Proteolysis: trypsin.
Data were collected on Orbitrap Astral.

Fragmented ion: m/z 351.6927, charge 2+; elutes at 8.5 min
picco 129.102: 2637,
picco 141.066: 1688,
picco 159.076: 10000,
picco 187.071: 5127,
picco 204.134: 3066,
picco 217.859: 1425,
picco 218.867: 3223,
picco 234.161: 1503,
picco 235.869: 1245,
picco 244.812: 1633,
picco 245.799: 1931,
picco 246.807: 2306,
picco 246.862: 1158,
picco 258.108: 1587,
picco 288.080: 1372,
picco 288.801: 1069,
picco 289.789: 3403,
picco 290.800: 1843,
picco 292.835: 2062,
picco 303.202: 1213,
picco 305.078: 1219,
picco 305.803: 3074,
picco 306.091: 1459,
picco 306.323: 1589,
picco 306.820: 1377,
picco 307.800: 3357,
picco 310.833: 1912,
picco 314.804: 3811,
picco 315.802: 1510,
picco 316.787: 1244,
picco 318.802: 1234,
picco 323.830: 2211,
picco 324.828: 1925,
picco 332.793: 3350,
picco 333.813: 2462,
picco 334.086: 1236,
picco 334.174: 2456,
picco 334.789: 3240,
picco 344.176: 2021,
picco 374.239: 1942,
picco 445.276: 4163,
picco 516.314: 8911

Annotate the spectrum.
m/z 204.134: y(2) +GK
m/z 303.202: y(3) +V
m/z 374.239: y(4) +A
m/z 445.276: y(5) +A
m/z 516.314: y(6) +A
m/z 187.071: b(2) +DA
m/z 258.108: b(3) +A
m/z 129.102: y(1)-H2O
m/z 159.076: a(2)

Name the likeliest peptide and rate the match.
DAAAAVGK - 99%

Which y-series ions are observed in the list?
y2, y3, y4, y5 and y6.

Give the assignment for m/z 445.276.
m/z 445.276 is y(5): the last 5 residues (AAVGK), charge 1+.

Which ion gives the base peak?
That's a(2) at m/z 159.076, in other words the first 2 residues (DA), charge 1+, minus CO.

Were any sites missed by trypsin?
Zero.